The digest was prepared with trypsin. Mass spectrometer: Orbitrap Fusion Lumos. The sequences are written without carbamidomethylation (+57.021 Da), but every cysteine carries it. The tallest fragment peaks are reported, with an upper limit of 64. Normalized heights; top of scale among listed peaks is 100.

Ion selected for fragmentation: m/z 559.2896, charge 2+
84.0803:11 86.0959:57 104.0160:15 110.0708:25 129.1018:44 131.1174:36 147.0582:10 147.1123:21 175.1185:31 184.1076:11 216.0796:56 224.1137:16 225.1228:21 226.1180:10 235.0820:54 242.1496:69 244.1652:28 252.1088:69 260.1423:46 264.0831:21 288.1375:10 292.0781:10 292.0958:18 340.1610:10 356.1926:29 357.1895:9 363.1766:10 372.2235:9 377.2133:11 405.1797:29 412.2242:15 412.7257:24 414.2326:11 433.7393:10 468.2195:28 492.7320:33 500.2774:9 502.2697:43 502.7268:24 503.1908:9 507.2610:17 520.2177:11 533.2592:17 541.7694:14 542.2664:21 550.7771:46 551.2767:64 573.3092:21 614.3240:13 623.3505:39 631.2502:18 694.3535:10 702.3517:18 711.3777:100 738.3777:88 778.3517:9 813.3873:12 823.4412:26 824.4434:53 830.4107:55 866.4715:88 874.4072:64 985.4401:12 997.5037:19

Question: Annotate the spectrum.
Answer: 175.1185 = y1 +R; 377.2133 = y3 +TT; 623.3505 = y5 +FV; 738.3777 = y6 +D; 866.4715 = y7 +K; 433.7393 = y7 2+; 502.2697 = y8 2+ +H; 252.1088 = b2 +NH; 235.0820 = b2-NH3; 363.1766 = b3-NH3; 224.1137 = a2; 550.7771 = precursor-NH3 2+; 84.0803 = imm(K-NH3); 110.0708 = imm(H)

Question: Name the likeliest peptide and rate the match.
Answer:
* NHKDFVTTR | 99%